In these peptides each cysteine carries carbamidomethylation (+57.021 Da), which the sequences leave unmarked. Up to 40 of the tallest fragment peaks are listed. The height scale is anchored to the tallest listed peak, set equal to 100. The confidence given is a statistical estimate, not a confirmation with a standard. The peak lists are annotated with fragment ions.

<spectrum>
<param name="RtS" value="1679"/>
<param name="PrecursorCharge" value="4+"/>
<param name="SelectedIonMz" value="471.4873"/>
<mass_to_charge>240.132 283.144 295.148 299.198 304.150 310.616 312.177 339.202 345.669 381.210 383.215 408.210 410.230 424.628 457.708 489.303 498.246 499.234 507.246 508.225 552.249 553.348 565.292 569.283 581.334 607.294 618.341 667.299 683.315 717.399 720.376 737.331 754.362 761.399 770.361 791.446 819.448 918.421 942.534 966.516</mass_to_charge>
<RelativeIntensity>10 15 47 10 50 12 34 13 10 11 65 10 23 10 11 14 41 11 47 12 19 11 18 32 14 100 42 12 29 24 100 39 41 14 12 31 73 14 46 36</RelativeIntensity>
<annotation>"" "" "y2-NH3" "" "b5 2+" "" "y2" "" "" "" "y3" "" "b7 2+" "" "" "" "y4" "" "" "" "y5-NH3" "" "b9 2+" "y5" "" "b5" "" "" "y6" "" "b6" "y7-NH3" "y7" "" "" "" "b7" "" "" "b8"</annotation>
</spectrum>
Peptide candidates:
1. THRPDIVFYANADAHR [moderate, 65%]
2. THRPDLVFYANADAHR [very weak, 30%]

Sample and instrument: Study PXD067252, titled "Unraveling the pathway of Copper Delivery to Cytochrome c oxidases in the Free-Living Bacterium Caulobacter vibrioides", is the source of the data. Species: Caulobacter vibrioides NA1000. Conditions of this sample: strain: NA1000; material: whole cells. Digestion: trypsin. Recorded on timsTOF Pro.